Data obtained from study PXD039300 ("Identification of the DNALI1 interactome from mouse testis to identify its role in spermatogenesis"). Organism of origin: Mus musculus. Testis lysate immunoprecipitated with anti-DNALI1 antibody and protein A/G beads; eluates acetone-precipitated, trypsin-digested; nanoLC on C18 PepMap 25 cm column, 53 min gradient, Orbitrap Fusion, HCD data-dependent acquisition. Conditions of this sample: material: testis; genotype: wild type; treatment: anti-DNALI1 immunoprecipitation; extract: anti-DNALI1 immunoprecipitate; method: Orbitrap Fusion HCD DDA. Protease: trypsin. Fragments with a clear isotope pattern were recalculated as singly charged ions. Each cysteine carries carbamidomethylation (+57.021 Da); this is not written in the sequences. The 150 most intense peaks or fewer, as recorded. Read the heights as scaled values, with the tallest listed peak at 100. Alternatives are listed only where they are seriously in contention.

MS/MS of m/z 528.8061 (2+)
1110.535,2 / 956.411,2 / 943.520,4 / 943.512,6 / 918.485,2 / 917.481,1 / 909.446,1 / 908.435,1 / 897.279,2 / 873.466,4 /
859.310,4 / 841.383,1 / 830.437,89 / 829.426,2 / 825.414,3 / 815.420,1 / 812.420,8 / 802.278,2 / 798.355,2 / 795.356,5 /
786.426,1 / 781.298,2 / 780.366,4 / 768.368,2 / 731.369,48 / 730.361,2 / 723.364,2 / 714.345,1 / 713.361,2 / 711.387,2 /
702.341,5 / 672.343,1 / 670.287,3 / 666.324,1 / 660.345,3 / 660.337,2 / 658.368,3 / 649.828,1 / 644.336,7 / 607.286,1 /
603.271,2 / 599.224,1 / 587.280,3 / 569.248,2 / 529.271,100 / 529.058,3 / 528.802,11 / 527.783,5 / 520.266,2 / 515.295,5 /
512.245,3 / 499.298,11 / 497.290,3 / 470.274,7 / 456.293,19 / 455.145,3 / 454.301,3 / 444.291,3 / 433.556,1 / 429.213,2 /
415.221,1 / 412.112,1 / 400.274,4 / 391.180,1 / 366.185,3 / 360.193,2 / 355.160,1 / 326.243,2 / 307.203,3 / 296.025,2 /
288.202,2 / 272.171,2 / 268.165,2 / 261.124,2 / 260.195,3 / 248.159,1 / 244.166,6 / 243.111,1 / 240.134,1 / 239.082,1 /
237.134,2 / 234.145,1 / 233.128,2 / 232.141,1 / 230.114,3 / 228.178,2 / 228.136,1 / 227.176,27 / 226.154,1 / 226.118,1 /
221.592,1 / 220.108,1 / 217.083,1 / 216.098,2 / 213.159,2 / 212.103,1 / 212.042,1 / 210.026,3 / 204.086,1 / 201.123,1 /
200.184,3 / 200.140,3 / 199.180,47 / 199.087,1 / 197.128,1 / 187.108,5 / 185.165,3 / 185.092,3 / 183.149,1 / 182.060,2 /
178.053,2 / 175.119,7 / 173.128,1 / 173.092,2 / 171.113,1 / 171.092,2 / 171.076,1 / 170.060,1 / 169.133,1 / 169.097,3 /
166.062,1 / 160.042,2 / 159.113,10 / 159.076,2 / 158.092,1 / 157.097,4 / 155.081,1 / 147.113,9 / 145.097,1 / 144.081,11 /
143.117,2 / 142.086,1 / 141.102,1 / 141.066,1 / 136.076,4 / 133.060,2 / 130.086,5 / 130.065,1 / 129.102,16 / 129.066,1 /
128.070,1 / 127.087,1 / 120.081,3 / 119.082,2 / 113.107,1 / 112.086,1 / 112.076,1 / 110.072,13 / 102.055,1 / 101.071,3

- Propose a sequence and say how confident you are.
  LIVSEDRPK
Probability: 0.99

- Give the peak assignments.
  102.055 imm. E, 112.086 imm. R-NH3, 129.102 y1-H2O, 130.086 y1-NH3, 147.113 y1, 159.113 internal-VS-CO, 169.097 internal-VS-H2O, 185.165 internal-IV-CO, 187.108 internal-VS, 199.180 a2, 200.184 a2 M+1, 213.159 internal-IV, 217.083 internal-SE, 226.154 y2-H2O, 227.176 b2, 228.178 b2 M+1, 244.166 y2, 326.243 b3, 366.185 y6++, 515.295 y4, 528.802 p++, 644.336 y5, 713.361 y6-H2O, 714.345 y6-NH3, 731.369 y6, 812.420 y7-H2O, 830.437 y7, 943.520 y8

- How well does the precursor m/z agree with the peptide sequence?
  The error is +0.1 ppm, given a calculated m/z of 528.8060.

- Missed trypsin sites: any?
  None present.

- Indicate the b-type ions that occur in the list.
  b2 and b3.

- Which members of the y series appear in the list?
  y1, y2, y4, y5, y6, y7 and y8.